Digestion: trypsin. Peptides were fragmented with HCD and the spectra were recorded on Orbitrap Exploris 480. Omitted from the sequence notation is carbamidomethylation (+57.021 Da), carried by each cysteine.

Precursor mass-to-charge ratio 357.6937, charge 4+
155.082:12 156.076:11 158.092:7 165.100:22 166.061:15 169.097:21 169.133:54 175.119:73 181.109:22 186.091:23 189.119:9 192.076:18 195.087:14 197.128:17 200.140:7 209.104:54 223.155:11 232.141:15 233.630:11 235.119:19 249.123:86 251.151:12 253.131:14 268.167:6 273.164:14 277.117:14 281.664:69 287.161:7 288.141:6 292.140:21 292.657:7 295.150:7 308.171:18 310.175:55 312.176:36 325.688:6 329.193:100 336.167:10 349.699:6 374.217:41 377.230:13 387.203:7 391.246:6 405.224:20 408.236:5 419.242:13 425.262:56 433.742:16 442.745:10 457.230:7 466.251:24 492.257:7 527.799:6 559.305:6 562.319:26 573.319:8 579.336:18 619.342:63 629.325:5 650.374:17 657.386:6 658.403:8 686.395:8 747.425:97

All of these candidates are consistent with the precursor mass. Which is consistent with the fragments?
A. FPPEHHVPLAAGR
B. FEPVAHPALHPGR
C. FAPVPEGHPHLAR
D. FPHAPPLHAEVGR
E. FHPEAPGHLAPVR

Candidate B: FEPVAHPALHPGR.

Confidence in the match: confident
Assigned peaks: 155.082 internal PG | 158.092 y(1)-17 | 165.100 y(3)(2+) | 169.097 internal PA | 169.133 internal PV-28 | 175.119 y(1) | 181.109 internal AH-28 | 197.128 internal PV | 209.104 internal AH | 223.155 internal LH-28 | 232.141 y(2) | 233.630 y(4)(2+) | 235.119 internal HP | 249.123 a(2) | 251.151 internal LH | 268.167 internal PVA | 277.117 b(2) | 292.140 internal HPG | 308.171 internal VAH | 325.688 y(6)(2+) | 329.193 y(3) | 374.217 y(7)(2+) | 405.224 internal PVAH | 419.242 internal HPAL | 442.745 y(8)(2+) | 466.251 y(4) | 527.799 y(10)(2+) | 573.319 internal PVAHPA | 579.336 y(5) | 650.374 y(6) | 747.425 y(7)